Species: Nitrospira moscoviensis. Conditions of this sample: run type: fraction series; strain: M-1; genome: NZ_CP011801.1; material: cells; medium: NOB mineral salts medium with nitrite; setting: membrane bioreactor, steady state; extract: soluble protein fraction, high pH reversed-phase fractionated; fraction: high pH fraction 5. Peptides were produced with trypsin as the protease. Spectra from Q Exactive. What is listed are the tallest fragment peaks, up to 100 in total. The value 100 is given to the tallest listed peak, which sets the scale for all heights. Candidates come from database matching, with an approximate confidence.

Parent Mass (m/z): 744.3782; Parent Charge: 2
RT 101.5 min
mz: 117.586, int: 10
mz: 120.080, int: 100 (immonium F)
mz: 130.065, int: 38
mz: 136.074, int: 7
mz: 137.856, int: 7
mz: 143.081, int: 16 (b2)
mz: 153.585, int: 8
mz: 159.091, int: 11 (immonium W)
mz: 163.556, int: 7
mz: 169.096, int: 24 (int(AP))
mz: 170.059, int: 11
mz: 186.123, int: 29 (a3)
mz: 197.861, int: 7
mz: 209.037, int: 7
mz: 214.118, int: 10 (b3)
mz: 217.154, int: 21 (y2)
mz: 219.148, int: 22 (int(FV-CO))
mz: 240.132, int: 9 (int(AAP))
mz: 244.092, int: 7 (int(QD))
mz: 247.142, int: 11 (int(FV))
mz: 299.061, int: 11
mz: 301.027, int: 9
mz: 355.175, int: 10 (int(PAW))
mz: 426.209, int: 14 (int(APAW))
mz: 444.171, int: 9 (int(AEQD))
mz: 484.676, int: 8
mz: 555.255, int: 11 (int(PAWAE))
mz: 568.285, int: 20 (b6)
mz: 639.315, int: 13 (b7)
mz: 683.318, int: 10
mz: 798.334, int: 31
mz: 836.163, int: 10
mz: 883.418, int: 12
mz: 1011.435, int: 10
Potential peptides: {"AAAPAWAEQDIFVV": "90%"}
Mods: none
Share of listed intensity explained: 63%
Bonds covered: 5 of 13
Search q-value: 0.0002
Taxon: Nitrospira moscoviensis
Observed mass: 1486.742 Da
Residues the ladder does not order: P4-W6, E8-F12